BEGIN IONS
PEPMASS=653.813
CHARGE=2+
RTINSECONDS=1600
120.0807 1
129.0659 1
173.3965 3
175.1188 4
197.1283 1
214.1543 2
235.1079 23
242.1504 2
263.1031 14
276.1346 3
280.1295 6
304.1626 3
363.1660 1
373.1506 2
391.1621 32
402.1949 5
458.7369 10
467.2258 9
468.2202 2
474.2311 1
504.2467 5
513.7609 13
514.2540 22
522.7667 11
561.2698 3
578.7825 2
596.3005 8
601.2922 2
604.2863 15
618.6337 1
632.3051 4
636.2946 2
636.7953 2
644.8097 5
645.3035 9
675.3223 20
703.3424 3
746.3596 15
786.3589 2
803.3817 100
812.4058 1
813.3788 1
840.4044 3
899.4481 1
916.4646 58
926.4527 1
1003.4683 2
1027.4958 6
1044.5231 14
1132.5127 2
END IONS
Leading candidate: DFQLGAAHYER
Estimated probability: 0.99
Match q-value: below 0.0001; Protein: 3-isopropylmalate dehydrogenase (leuB, A0A0D8FWL2); Specificity: one end was not made by the enzyme; Stretches of unproven order: none
Matched peaks:
  175.1188 y1
  304.1626 y2
  467.2258 y3
  604.2863 y4
  675.3223 y5
  746.3596 y6
  803.3817 y7
  402.1949 y7(2+)
  916.4646 y8
  458.7369 y8(2+)
  1044.5231 y9
  522.7667 y9(2+)
  596.3005 y10(2+)
  263.1031 b2
  391.1621 b3
  504.2467 b4
  561.2698 b5
  632.3051 b6
  703.3424 b7
  840.4044 b8
  1003.4683 b9
  1132.5127 b10
  786.3589 y7-17
  899.4481 y8-17
  1027.4958 y9-17
  513.7609 y9-18(2+)
  514.2540 y9-17(2+)
  373.1506 b3-18
  235.1079 a2
  363.1660 a3
  812.4058 a8
  644.8097 precursor-18(2+)
  645.3035 precursor-17(2+)
  129.0659 GA internal
  214.1543 QL-28 internal
  242.1504 QL internal
  276.1346 FQ internal
  120.0807 immonium F

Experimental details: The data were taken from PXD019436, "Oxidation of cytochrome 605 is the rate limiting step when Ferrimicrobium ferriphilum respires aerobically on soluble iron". Species: Ferrimicrobium acidiphilum DSM 19497. Sample conditions: run type: fraction series; strain: DSM 19497; material: cells; fraction: basic reverse phase fraction 06. Protein digestion was performed with trypsin. Measured on Orbitrap Fusion (HCD).